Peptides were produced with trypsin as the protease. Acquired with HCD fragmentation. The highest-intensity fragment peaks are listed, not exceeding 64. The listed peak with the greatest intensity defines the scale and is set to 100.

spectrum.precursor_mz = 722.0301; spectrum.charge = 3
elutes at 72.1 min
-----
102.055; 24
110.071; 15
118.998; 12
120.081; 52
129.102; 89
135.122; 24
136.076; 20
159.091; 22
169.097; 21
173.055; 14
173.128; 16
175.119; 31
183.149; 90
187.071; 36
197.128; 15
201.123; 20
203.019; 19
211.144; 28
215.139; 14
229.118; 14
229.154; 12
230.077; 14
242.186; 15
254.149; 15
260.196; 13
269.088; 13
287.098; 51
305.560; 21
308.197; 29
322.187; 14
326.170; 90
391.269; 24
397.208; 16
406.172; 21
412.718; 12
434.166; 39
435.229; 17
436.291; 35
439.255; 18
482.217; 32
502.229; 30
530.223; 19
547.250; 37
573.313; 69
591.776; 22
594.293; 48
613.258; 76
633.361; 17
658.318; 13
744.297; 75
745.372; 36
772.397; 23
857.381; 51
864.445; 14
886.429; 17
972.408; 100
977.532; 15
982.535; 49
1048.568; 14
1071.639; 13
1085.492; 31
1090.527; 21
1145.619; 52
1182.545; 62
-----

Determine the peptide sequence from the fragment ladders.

The neutral mass is 2163.068 Da for the 3+ precursor at m/z 722.0301.

y ladder from the C-terminus, baseline water + proton = 19.018:
y1 175.119: +156.101 = R
y2 322.187: +147.068 = F
y3 482.217: +160.030 = C(+57.02)
y4 613.258: +131.041 = M
y5 744.297: +131.039 = M
y6 857.381: +113.084 = L/I
y7 972.408: +115.027 = D
y8 1085.492: +113.084 = L/I
y9 1182.545: +97.053 = P
Delta (MH+ - last y): 981.53 = a gap that this step does not resolve

b ions in order from the N-terminus, measured from a proton (1.007):
b2 173.055: +172.048 = a mass that would fit D + G
b3 287.098: +114.043 = N
b4 434.166: +147.068 = F
b5 547.250: +113.084 = L/I
b7 772.397: +225.147 = a mass that would fit K + P
b9 982.535: +210.138 = a mass that would fit L/I + P

So far the sequence reads [172.048 Da]NFL[225.147 Da][210.138 Da]PLDLMMC[Carbamidomethyl]FR, with masses in place of the unread parts. L = Leu or Ile.

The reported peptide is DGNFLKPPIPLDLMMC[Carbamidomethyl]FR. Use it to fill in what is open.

The gap of 172.048 is DG, calculated 172.048.
The gap of 225.147 is KP, calculated 225.148.
The gap of 210.138 is PI, calculated 210.137.
Total: 2163.068 Da calculated, 2163.068 Da from the precursor.

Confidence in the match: 99%
What each peak is:
120.081: Imm-F
173.055: b2+
175.119: y1+
183.149: int(PI-CO)
201.123: int(LD-CO)
211.144: int(PI)
229.118: int(LD)
242.186: int(LK)
269.088: b3-H2O+
287.098: b3+
308.197: int(PPI)
322.187: y2+
326.170: int(PLD)
406.172: a4+
434.166: b4+
435.229: b8++
436.291: int(LKPP)
439.255: int(IPLD)
482.217: y3+
530.223: b5-NH3+
547.250: b5+
591.776: y9++
613.258: y4+
633.361: int(PPIPLD)
658.318: b6-NH3+
744.297: y5+
745.372: y12++
772.397: b7+
857.381: y6+
972.408: y7+
982.535: b9+
1085.492: y8+
1182.545: y9+